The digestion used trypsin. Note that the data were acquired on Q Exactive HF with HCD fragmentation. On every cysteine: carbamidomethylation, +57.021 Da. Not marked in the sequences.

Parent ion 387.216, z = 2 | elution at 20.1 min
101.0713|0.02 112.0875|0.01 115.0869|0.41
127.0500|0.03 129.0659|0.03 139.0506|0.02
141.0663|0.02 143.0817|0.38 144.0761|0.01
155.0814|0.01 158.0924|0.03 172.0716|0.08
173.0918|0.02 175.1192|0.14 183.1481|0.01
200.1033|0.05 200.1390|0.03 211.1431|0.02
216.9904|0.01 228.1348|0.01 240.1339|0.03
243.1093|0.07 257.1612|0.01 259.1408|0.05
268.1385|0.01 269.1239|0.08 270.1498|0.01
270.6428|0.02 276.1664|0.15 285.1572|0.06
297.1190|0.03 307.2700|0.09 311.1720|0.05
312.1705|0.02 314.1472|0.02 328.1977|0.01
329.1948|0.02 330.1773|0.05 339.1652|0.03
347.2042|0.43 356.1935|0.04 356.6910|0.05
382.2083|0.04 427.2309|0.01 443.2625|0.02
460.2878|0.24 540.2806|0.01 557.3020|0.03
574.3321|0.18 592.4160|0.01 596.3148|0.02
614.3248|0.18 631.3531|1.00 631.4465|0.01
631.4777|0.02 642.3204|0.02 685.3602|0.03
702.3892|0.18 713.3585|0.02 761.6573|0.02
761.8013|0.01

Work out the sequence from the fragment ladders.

For the precursor at m/z 387.216 in charge state 2+, the neutral mass is 772.417 Da.

y series read C-terminus first; origin at water plus a proton (19.018):
y1 175.1192: +156.1014 = R
y2 276.1664: +101.0472 = T
y3 347.2042: +71.0378 = A
y4 460.2878: +113.0836 = L/I
y5 574.3321: +114.0443 = N
y6 631.3531: +57.0210 = G
y7 702.3892: +71.0361 = A
From the end of the y ladder to the whole peptide (MH+): 71.04 = A

b ladder, read from the N-terminal end, beginning with a proton (1.007):
b2 143.0817: +142.0744 = tentatively A + A
b3 200.1033: +57.0216 = G
b4 314.1472: +114.0439 = N
b5 427.2309: +113.0837 = L/I
From the last b ion to the whole peptide (MH+ - H2O): 328.18 = a gap, left open

The peptide in the match is AAGNLATR, at 772.419 Da by calculation. The masses do not tell L from I, so that choice is not read from the ladders.

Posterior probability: 99%
Identified fragments: y1 +R 175.1192 | y2 +T 276.1664 | y3 +A 347.2042 | y4 +L 460.2878 | y5 +N 574.3321 | y6 +G 631.3531 | y7 +A 702.3892 | b2 +AA 143.0817 | b3 +G 200.1033 | b4 +N 314.1472 | b5 +L 427.2309 | y1-NH3 158.0924 | y2-NH3 259.1408 | y3-H2O 329.1948 | y3-NH3 330.1773 | y4-NH3 443.2625 | y5-NH3 557.3020 | y6-NH3 614.3248 | y7-NH3 685.3602 | b4-NH3 297.1190 | a2 115.0869 | internal AG-CO 101.0713 | internal AG 129.0659 | internal GN-CO 144.0761 | internal AT-H2O 155.0814 | internal GN 172.0716 | internal AT 173.0918 | internal NL-CO 200.1390 | internal NL 228.1348 | internal AGN 243.1093 | internal GNL 285.1572 | internal AGNL 356.1935 | imm(R-NH3) 112.0875